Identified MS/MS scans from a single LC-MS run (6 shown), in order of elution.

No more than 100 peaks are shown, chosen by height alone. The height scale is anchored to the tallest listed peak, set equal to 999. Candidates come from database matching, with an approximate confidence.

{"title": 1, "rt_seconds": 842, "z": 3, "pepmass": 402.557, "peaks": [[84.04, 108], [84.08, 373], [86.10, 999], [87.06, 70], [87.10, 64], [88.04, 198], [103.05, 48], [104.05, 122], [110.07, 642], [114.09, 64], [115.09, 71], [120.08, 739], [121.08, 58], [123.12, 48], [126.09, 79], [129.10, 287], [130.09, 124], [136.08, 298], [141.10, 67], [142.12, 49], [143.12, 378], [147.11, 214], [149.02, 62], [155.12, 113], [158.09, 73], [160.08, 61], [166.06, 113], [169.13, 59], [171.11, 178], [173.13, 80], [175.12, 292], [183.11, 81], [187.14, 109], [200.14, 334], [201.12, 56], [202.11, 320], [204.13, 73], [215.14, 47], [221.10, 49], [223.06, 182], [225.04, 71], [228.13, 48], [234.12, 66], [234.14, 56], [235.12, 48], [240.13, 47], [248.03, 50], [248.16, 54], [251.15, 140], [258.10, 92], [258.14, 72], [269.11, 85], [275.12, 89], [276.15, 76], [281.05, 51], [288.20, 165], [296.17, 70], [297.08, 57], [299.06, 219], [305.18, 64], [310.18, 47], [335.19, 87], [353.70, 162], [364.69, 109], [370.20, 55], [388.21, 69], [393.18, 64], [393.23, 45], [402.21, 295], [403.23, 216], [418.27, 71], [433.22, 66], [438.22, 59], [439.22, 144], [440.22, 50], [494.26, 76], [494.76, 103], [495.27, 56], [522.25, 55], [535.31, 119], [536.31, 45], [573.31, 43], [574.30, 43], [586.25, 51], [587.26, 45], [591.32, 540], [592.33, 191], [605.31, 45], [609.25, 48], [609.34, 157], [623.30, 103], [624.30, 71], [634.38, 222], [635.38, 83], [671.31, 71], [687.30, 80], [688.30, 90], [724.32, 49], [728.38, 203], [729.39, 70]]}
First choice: NIIHHPTFAR
ID confidence: 0.99
PTMs: none
Calculated monoisotopic mass: 1204.6465 Da
Share of listed intensity explained: 36%
Protein: Hemolectin (Hml, Q9U5D0)
Assigned peaks:
imm L/I 86.10
a1 87.06
imm L/I iso1 87.10
imm H 110.07
imm F 120.08
imm F iso1 121.08
y1-NH3 158.09
y1 175.12
a2 200.14
b2 228.13
y5++ 296.17
y6++ 364.69
internal-IHH 388.21
y3 393.23
y7++ 433.22
y5-H2O 573.31
y5 591.32
y5 iso1 592.33
y6 728.38
y6 iso1 729.39

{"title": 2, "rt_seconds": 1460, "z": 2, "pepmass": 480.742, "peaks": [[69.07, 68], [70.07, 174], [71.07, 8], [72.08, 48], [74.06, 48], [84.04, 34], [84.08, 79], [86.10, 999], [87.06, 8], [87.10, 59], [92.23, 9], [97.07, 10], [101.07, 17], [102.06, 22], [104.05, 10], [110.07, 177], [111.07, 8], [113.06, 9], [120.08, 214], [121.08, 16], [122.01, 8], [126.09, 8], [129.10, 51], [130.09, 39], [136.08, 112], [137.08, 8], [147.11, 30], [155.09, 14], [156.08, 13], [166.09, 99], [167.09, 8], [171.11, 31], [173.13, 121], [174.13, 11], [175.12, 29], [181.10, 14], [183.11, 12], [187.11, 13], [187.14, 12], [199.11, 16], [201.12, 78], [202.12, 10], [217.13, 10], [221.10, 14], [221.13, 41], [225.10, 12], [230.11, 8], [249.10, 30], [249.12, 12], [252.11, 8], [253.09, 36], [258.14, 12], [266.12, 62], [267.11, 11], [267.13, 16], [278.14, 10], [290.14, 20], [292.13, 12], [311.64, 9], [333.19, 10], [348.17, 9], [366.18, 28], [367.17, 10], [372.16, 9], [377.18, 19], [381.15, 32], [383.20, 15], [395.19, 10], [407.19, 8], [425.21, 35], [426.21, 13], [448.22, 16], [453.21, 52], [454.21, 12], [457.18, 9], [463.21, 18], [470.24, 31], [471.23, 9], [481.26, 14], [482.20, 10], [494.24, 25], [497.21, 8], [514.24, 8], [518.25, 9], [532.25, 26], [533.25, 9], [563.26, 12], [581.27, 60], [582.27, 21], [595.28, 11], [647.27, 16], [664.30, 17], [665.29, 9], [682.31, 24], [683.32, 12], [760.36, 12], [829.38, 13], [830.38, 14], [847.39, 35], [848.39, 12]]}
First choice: ISLDHQTF
ID confidence: 0.95
PTMs: none
Calculated monoisotopic mass: 959.4712 Da
Share of listed intensity explained: 63%
Protein: Apolipophorins (apolpp, Q9V496)
Assigned peaks:
imm T 74.06
imm Q-NH3 84.04
imm L/I 86.10
imm L/I iso1 87.10
imm Q 101.07
imm H 110.07
imm H iso1 111.07
imm F 120.08
imm F iso1 121.08
y1 166.09
y1 iso1 167.09
a2 173.13
a2 iso1 174.13
b2-H2O 183.11
b2 201.12
b2 iso1 202.12
internal-DH-CO 225.10
internal-QT 230.11
y2-H2O 249.12
internal-DH 253.09
internal-HQ 266.12
y2 267.13
internal-LDH 366.18
internal-HQT 367.17
y3-H2O 377.18
internal-DHQ 381.15
y3 395.19
internal-SLDH 453.21
internal-SLDH iso1 454.21
internal-DHQT 482.20
internal-LDHQ 494.24
y4-H2O 514.24
y4 532.25
y4 iso1 533.25
y5 647.27
y6 760.36
y7-H2O 829.38
y7 847.39
y7 iso1 848.39

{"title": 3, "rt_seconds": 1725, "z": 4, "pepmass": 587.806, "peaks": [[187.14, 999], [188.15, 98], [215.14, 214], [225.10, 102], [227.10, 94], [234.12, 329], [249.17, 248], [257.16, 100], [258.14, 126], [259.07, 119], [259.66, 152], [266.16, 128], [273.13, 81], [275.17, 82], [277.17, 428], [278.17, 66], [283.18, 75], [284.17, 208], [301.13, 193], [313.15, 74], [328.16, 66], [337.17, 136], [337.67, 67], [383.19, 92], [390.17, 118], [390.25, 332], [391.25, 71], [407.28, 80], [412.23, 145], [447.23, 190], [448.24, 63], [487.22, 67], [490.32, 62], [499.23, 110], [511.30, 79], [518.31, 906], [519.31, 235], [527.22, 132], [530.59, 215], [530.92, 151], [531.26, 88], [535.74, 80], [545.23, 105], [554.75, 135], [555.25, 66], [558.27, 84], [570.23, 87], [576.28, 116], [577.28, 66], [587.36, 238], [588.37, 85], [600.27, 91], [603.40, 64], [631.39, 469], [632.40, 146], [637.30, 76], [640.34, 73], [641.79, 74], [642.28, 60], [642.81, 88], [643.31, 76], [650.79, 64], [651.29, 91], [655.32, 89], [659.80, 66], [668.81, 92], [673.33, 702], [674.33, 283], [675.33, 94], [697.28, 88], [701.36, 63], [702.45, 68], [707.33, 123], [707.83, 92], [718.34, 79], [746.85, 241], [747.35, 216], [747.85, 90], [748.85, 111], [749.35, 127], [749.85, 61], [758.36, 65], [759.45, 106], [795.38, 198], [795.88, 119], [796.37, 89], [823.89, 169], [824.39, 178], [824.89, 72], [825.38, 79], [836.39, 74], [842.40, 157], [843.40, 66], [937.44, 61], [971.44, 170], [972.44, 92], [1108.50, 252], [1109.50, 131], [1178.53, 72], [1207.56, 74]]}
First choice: [+26.0157]-IHIQLAGPGVEVHESDEVHQK
ID confidence: 0.90
PTMs: an acetaldehyde adduct on the N-terminus
Calculated monoisotopic mass: 2347.1921 Da
Share of listed intensity explained: 48%
Protein: General odorant-binding protein 99b (Obp99b, Q9VAI6)
Assigned peaks:
a2 249.17
y2-H2O 257.16
y2-NH3 258.14
b4++ 259.66
y2 275.17
b2 277.17
b2 iso1 278.17
internal-PGVE 383.19
b3 390.25
b3 iso1 391.25
y3 412.23
a4 490.32
y4 511.30
b4 518.31
b4 iso1 519.31
y14+++ 530.59
y14+++ iso1 530.92
y14+++ iso2 531.26
y9++ 554.75
y9++ iso1 555.25
a5 603.40
b5 631.39
b5 iso1 632.40
y5 640.34
y11-H2O++ 659.80
y11++ 668.81
y12++ 718.34
y13++ 746.85
y13++ iso1 747.35
y13++ iso2 747.85
b7 759.45
y14++ 795.38
y14++ iso1 795.88
y15++ 823.89
y15++ iso1 824.39
y15++ iso2 824.89
y7 842.40
y7 iso1 843.40
y8 971.44
y8 iso1 972.44
y9 1108.50
y9 iso1 1109.50
y10 1207.56

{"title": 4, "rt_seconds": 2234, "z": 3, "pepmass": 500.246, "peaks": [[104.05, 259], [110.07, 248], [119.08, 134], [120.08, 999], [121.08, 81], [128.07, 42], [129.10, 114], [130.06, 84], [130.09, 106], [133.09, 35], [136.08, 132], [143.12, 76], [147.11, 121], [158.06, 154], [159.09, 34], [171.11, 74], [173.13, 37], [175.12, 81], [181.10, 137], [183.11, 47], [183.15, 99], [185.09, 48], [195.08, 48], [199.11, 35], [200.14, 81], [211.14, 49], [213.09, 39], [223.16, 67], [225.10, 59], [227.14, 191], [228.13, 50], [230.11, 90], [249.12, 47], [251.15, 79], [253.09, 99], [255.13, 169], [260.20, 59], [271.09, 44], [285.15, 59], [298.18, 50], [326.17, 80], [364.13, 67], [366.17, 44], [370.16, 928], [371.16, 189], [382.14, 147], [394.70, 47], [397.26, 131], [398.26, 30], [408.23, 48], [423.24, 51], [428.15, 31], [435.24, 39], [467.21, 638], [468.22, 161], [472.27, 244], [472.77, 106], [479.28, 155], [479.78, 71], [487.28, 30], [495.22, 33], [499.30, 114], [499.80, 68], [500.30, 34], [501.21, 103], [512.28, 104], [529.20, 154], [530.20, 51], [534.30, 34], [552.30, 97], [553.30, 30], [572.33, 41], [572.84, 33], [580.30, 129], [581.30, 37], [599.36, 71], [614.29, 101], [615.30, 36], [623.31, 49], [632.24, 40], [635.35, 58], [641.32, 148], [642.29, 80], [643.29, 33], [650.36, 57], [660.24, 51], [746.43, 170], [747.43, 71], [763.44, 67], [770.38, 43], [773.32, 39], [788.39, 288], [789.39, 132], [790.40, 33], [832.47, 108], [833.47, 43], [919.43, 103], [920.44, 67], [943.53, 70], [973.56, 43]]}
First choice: [+26.0157]-VEDPLMFEDHIK
ID confidence: 0.90
PTMs: an acetaldehyde adduct on the N-terminus
Calculated monoisotopic mass: 1497.7174 Da
Share of listed intensity explained: 65%
Protein: Larval serum protein 1 beta chain (Lsp1beta, P11996)
Assigned peaks:
imm M 104.05
imm H 110.07
imm F 120.08
imm F iso1 121.08
y1-H2O 129.10
y1-NH3 130.09
y1 147.11
internal-PL-CO 183.15
internal-DP-CO 185.09
internal-PL 211.14
internal-DP 213.09
internal-HI-CO 223.16
internal-DH-CO 225.10
a2 227.14
internal-HI 251.15
internal-DH 253.09
b2 255.13
y2 260.20
internal-DPL 326.17
internal-EDH-H2O 364.13
internal-DHI 366.17
b3 370.16
b3 iso1 371.16
internal-EDH 382.14
y6++ 394.70
y3 397.26
y3 iso1 398.26
b4 467.21
b4 iso1 468.22
internal-EDHI 495.22
y4 512.28
internal-FEDH 529.20
internal-FEDH iso1 530.20
a5 552.30
a5 iso1 553.30
b5 580.30
b5 iso1 581.30
y10-NH3++ 614.29
y5-H2O 623.31
y5 641.32
y6-H2O 770.38
y6 788.39
y6 iso1 789.39
y6 iso2 790.40
y7 919.43
y7 iso1 920.44

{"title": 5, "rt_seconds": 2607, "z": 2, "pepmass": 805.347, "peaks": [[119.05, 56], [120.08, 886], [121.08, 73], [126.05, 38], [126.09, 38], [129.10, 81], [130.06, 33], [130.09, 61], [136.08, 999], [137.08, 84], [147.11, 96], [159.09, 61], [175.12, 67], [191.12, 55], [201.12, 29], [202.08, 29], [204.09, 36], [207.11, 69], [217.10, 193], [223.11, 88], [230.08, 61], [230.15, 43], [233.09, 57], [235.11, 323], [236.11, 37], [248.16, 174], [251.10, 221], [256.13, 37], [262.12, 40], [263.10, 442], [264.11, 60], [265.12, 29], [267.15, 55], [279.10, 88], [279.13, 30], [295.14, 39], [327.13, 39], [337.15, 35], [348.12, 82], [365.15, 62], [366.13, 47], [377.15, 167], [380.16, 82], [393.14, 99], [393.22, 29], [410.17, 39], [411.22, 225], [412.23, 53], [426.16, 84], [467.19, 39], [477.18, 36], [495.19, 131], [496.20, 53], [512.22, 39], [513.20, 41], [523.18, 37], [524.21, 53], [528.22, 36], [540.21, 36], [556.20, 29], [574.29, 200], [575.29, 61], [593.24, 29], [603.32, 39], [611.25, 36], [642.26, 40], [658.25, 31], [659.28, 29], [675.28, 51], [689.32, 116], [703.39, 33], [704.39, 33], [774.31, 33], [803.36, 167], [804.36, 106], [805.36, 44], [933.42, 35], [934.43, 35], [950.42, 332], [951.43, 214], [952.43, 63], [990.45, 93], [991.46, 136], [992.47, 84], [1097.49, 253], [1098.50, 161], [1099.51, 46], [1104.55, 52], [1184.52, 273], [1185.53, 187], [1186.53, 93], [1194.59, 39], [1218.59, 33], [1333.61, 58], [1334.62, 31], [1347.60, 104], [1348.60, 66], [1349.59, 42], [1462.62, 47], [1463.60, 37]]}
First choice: FDYSFFNDYYTK
ID confidence: 0.99
PTMs: none
Calculated monoisotopic mass: 1608.6773 Da
Share of listed intensity explained: 78%
Protein: Larval serum protein 1 alpha chain (Lsp1alpha, P11995)
Assigned peaks:
imm F 120.08
imm F iso1 121.08
y1-H2O 129.10
y1-NH3 130.09
imm Y 136.08
imm Y iso1 137.08
y1 147.11
internal-ND-CO 202.08
internal-YS-CO 223.11
internal-ND 230.08
y2-H2O 230.15
internal-YS-H2O 233.09
a2 235.11
a2 iso1 236.11
y2 248.16
internal-YS 251.10
internal-FN 262.12
b2 263.10
b2 iso1 264.11
internal-YT 265.12
internal-FF-CO 267.15
internal-DY 279.10
internal-FF 295.14
internal-YY 327.13
internal-DYS-H2O 348.12
internal-DYS 366.13
internal-FND 377.15
internal-NDY 393.14
y3-H2O 393.22
y3 411.22
y3 iso1 412.23
b3 426.16
b4-H2O 495.19
b4 513.20
internal-FFND 524.21
internal-FNDY 540.21
internal-NDYY 556.20
y4 574.29
y4 iso1 575.29
b5-H2O 642.26
y5 689.32
y6 803.36
y6 iso1 804.36
y6 iso2 805.36
y7 950.42
y7 iso1 951.43
y7 iso2 952.43
y8 1097.49
y8 iso1 1098.50
y8 iso2 1099.51
y9 1184.52
y9 iso1 1185.53
y9 iso2 1186.53
y10 1347.60
y10 iso1 1348.60
y11 1462.62

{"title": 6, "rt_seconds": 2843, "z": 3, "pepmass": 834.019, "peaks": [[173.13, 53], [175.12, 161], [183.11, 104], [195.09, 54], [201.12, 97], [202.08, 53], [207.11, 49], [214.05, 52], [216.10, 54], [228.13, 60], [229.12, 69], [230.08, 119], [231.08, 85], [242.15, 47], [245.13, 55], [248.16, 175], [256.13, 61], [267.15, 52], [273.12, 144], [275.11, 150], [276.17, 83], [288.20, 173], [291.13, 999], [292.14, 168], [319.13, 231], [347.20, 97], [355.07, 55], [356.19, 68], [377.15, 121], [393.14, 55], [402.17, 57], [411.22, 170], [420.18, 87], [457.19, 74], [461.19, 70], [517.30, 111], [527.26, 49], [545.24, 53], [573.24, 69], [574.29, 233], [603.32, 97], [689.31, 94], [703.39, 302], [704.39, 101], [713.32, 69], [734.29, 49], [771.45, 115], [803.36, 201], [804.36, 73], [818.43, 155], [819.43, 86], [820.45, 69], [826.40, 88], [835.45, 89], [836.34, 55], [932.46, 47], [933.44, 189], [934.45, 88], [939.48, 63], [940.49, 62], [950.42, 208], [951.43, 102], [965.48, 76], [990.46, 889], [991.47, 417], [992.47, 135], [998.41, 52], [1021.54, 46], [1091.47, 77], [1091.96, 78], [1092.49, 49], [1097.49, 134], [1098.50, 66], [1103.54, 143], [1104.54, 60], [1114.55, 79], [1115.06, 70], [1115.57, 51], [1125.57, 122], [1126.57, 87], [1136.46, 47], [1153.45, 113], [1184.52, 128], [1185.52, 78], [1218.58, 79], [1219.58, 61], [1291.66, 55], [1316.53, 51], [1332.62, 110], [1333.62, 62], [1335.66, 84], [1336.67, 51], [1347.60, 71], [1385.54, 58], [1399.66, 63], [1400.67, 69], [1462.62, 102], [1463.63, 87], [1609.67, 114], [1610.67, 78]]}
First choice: [+26.0157]-EYTNYGHFDYSFFNDYYTK
ID confidence: 0.85
Could also be: something unlisted (prob. 0.15)
PTMs: an acetaldehyde adduct on the N-terminus
Calculated monoisotopic mass: 2499.0332 Da
Share of listed intensity explained: 37%
Protein: Larval serum protein 1 alpha chain (Lsp1alpha, P11995)
Assigned peaks:
y2 248.16
a2 291.13
a2 iso1 292.14
b2 319.13
internal-FND 377.15
internal-NDY 393.14
b3-H2O 402.17
y3 411.22
b3 420.18
internal-YSFF 545.24
y4 574.29
y5 689.31
y6 803.36
y6 iso1 804.36
y7 950.42
y7 iso1 951.43
y17++ 1091.47
y8 1097.49
y8 iso1 1098.50
b9 1153.45
y9 1184.52
y9 iso1 1185.52
b10 1316.53
y10 1347.60
b11-H2O 1385.54
y11 1462.62
y11 iso1 1463.63
y12 1609.67
y12 iso1 1610.67

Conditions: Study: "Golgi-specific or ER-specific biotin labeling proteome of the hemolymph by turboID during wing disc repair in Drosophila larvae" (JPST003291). Species: Drosophila melanogaster. The study asks which fat body-derived humoral proteins, secreted through the Golgi, support wing imaginal disc repair in Drosophila larvae. Golgi-targeted (Mgat2-V5-TurboID), ER-targeted (BirA*G3-ER) or cytosolic (V5-TurboID) biotin ligases were expressed in the fat body. Biotinylated hemolymph proteins were profiled at 0 h and 6 h after genetic wing disc ablation, or without ablation, in three biological replicates. Larval hemolymph was collected; biotinylated proteins were captured on NeutrAvidin beads, trypsin-digested and desalted on SDB tips. Peptides ran on EASY-nLC 1200 with a C18 nano column and Q Exactive in data-dependent mode, with label-free quantification. Recorded for this sample: material: larval hemolymph; genotype: fat body Mgat2-V5-TurboID (Golgi-targeted); treatment: wing disc ablation. The enzyme used for digestion was trypsin. Setup: Q Exactive, HCD.